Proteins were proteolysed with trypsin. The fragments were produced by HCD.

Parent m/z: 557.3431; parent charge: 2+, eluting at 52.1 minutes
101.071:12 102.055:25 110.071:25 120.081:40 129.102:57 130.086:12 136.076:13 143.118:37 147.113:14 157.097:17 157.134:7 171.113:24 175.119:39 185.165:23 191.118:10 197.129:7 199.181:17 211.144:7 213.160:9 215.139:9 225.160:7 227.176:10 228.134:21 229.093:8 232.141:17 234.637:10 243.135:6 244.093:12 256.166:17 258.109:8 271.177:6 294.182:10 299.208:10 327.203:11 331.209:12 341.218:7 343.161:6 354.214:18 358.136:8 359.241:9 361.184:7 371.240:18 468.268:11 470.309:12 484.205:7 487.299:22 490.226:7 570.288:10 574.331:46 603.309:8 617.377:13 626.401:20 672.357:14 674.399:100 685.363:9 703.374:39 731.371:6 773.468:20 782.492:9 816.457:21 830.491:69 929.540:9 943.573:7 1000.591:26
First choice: LGLGVGFVPVR (0.99)
Mods: none; Elemental formula: C53H88N14O12; Calculated monoisotopic mass: 1112.6706 Da; Intensity explained: 41%; Bond coverage: 9 of 10; Cleavage: one end was not made by the enzyme; Residues the ladder does not order: P9-V10
Assignments: 175.119 (y1 +R), 371.240 (y3 +PV), 470.309 (y4 +V), 617.377 (y5 +F), 674.399 (y6 +G), 773.468 (y7 +V), 830.491 (y8 +G), 943.573 (y9 +L), 1000.591 (y10 +G), 171.113 (b2 +LG), 341.218 (b4 +LG), 354.214 (y3-NH3), 143.118 (a2), 228.134 (internal GLG), 327.203 (internal GLGV), 120.081 (immonium F)